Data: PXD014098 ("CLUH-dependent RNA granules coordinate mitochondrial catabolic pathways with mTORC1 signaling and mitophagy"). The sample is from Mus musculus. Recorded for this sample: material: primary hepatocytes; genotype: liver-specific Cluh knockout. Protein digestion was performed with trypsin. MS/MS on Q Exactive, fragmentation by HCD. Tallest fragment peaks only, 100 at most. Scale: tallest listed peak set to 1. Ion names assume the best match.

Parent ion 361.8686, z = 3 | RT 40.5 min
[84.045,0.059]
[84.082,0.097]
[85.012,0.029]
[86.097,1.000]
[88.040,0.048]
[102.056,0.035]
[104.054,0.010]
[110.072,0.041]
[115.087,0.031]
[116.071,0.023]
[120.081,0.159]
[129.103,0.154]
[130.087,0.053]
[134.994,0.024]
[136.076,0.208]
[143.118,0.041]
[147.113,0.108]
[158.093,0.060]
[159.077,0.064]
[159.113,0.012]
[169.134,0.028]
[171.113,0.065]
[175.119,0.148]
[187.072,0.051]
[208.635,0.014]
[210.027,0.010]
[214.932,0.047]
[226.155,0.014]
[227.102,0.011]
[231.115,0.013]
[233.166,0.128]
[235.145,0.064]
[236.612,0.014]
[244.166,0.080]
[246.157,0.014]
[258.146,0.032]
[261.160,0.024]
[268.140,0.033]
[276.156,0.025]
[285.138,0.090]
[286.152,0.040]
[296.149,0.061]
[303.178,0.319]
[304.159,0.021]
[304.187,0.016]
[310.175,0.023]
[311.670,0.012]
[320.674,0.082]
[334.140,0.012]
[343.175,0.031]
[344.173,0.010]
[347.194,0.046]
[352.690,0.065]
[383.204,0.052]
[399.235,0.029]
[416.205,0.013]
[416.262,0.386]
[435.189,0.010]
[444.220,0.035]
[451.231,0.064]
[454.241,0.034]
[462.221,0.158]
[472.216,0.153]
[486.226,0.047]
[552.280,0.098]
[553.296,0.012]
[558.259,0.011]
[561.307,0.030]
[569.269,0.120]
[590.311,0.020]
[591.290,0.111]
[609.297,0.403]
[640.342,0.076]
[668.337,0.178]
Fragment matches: y1 +R at 175.119 | y2 +A at 246.157 | y3 +G at 303.178 | y4 +I at 416.262 | y4(2+) at 208.635 | b2 +DA at 187.072 | b3 +R at 343.175 | b4 +E at 472.216 | b4(2+) at 236.612 | b5 +P at 569.269 | b5(2+) at 285.138 | b6 +V at 668.337 | y1-NH3 at 158.093 | y3-NH3 at 286.152 | y4-NH3 at 399.235 | a1 at 88.040 | a2 at 159.077 | a4 at 444.220 | a6 at 640.342 | int(IG-CO) at 143.118 | int(IG) at 171.113 | int(EP) at 227.102 | int(REP) at 383.204 | int(AREP) at 454.241 | immonium E-H2O at 84.045 | immonium L/I at 86.097 | immonium E at 102.056
Putative peptide: DAREPVIGAR
Estimated probability: 99%
Also possible: nothing close
Monoisotopic mass: 1082.5833 Da | Precursor mass error: +0.7 ppm | Intensity explained: 53% | Bond coverage: 8 of 9 | Measured neutral mass: 1082.584 Da | Residues whose order the peaks leave open: D1-A2